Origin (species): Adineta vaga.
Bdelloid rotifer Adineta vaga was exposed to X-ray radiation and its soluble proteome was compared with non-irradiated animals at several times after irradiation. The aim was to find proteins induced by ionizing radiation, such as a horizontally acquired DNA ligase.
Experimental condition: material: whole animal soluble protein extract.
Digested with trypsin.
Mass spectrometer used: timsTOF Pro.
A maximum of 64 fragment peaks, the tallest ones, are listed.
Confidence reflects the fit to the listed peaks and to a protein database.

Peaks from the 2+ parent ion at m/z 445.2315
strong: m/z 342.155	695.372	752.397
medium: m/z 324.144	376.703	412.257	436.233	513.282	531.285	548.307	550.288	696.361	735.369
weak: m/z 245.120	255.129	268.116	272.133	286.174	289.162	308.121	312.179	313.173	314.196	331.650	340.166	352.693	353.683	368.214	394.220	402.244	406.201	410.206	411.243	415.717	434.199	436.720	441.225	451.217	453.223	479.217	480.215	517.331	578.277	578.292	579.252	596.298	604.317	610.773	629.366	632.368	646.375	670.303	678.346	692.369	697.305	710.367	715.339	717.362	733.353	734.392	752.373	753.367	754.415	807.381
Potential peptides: {"HGFHVHR": "secure"}
Mods: none; Monoisotopic mass: 888.4467 Da; Precursor error: +2.0 ppm; Intensity explained: 62%; Cleavages seen: 6 of 6; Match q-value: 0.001; Observed mass: 888.448 Da; Cleavage: one end was not made by the enzyme; Order taken from the database: none
Marked peaks: {"y2": 312.179, "b3-H2O": 324.144, "b3": 342.155, "y6^2+": 376.703, "y3-NH3": 394.220, "y3": 411.243, "precursor-H2O^2+": 436.233, "precursor-NH3^2+": 436.720, "internal GFHV": 441.225, "a4": 451.217, "b4": 479.217, "y4-NH3": 531.285, "y4": 548.307, "a5": 550.288, "b5": 578.277, "y5-NH3": 678.346, "y5": 695.372, "b6": 715.339, "y6-NH3": 735.369, "y6": 752.397}